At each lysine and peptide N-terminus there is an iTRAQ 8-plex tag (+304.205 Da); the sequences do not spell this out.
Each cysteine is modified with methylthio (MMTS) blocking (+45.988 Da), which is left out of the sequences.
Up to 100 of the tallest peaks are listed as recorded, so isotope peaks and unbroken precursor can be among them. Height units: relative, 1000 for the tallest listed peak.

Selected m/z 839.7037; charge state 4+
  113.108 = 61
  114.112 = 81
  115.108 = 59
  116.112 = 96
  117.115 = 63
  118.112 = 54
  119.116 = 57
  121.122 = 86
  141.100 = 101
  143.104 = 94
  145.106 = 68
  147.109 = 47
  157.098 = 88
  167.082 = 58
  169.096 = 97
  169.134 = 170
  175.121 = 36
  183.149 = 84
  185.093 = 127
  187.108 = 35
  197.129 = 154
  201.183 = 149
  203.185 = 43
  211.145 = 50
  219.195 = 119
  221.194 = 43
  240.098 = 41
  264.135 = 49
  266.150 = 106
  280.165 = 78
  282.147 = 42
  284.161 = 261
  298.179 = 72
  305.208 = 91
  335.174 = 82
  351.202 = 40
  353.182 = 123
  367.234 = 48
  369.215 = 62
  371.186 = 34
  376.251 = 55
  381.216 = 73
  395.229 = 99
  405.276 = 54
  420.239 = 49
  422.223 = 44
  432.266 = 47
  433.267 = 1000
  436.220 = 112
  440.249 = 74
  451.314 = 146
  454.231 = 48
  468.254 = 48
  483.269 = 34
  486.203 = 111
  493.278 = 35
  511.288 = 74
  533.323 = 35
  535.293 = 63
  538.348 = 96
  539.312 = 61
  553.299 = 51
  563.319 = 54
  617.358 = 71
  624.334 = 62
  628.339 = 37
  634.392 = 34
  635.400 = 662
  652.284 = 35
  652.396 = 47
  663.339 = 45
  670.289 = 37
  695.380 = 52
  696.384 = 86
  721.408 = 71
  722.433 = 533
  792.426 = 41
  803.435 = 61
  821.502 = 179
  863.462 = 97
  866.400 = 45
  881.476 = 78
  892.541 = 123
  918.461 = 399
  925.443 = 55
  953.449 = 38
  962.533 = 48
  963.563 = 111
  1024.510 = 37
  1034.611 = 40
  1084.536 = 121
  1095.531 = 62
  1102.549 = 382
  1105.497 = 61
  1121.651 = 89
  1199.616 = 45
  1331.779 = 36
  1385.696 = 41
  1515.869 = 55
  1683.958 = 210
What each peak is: 451.314 is y1 +K | 538.348 is y2 +S | 635.400 is y3 +P | 722.433 is y4 +S | 821.502 is y5 +V | 892.541 is y6 +A | 963.563 is y7 +A | 1034.611 is y8 +A | 1121.651 is y9 +S | 1331.779 is y11 +PL | 1515.869 is y13 +PS | 1683.958 is y15 +PA | 433.267 is b1 +Q | 617.358 is b3 +PS | 803.435 is b4 +W | 918.461 is b5 +D | 1102.549 is b7 +PS | 1385.696 is b10 +PVS | 1084.536 is b7-H2O | 405.276 is a1 | 157.098 is internal PS-CO | 167.082 is internal PS-H2O | 169.096 is internal PA | 169.134 is internal PV-CO | 183.149 is internal PL-CO | 185.093 is internal PS | 187.108 is internal VS | 197.129 is internal PV | 211.145 is internal PL | 266.150 is internal PAP | 284.161 is internal SPV | 353.182 is internal PAPS | 369.215 is internal TVPA | 381.216 is internal PSPV | 395.229 is internal PSPL | 440.249 is internal PLSAA | 511.288 is internal PLSAAA | 553.299 is internal PSPLSA | 563.319 is internal PAPSPL | 113.108 is reporter | 114.112 is reporter | 115.108 is reporter | 116.112 is reporter | 117.115 is reporter | 118.112 is reporter | 119.116 is reporter | 121.122 is reporter
Shortlist:
1) QPSWDPSPVSSTVPAPSPLSAAAVSPSK | confident
Mods: only the fixed ones
Calculated mass: 3354.7921 Da
Error: -1.9 ppm
Matched intensity: 68%
Cleavages seen: 18 of 27
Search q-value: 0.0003
Measured neutral mass: 3354.786 Da
Order not shown by the fragments: P2-S3, P6-S7, P8-S10, S11-V13, P14-A15, P16-S17, P18-L19

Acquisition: Sample organism: Homo sapiens. Experimental condition: strain: Calu-3; material: cells. Cleavage enzyme: trypsin. The instrument used was TripleTOF 5600.